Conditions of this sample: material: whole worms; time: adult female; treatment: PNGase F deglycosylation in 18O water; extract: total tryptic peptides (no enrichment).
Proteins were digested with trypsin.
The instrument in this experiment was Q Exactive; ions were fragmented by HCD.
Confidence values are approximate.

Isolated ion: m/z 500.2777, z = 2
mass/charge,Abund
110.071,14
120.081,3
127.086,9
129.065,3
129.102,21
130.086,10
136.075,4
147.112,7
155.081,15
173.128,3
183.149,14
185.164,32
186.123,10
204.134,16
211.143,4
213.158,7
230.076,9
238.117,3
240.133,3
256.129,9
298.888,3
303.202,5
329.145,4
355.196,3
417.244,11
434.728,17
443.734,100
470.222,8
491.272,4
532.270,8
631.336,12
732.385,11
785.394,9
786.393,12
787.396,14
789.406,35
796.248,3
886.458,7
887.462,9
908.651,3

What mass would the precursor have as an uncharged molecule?
Multiplying (m/z − 1.00728) by 2 gives a neutral mass of 998.541 Da.

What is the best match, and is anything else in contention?
LPGTVDNVGK (almost certain)

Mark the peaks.
ion	m/z
y1+	147.112
y2+	204.134
y3+	303.202
y4+	417.244
y5+	532.270
y6+	631.336
y7+	732.385
y8+	789.406
y9+	886.458
y9++	443.734
b2+	211.143
y1-H2O+	129.102
y1-NH3+	130.086
y2-H2O+	186.123
y9-H2O++	434.728
a2+	183.149
precursor-H2O++	491.272
internal PG-CO	127.086
internal PG	155.081
internal DN	230.076
internal PGT-H2O	238.117
internal PGT	256.129
internal VDN	329.145
internal PGTV	355.196
internal PGTVD	470.222